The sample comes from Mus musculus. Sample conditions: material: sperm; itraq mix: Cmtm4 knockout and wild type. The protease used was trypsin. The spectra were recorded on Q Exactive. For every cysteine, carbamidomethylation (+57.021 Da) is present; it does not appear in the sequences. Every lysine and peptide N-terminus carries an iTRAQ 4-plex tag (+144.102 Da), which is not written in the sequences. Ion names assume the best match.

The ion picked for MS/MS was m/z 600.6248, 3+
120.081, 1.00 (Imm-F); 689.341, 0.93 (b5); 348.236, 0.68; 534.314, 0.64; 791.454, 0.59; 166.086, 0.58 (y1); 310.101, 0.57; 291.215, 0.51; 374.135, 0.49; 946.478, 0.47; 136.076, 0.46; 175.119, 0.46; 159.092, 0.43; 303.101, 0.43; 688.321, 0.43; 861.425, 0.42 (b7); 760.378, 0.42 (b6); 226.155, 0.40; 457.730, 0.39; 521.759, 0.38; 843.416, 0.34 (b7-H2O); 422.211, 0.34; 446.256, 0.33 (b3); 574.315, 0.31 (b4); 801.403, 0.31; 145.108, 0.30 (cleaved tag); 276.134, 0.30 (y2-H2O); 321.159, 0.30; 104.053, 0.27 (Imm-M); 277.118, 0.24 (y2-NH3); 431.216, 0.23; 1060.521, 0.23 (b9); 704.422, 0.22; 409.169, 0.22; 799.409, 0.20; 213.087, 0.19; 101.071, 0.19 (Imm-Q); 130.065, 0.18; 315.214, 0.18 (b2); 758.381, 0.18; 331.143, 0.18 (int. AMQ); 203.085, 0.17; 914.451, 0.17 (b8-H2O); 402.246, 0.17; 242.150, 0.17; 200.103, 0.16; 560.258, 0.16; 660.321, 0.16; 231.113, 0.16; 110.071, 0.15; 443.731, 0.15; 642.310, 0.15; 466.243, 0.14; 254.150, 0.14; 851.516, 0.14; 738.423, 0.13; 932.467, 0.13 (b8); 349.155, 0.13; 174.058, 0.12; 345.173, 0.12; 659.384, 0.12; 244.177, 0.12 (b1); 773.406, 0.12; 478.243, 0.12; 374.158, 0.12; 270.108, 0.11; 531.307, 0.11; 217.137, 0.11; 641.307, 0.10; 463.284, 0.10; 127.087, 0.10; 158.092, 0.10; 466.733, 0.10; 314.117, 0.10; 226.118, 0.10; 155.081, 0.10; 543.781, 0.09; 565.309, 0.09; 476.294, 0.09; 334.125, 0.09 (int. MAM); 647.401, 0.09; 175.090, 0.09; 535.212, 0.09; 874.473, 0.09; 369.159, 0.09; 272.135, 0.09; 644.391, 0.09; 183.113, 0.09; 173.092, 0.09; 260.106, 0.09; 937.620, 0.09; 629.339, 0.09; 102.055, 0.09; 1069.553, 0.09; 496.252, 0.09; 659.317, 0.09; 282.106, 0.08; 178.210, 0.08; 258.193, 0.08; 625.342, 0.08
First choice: VAMQDATAQMAMLQF (0.99)
PTMs: only the fixed ones
Formula: C74[13C]3H126N19[15N]O23S3
Precursor neutral mass: 1798.853 Da
Cleavage: one end was not made by the enzyme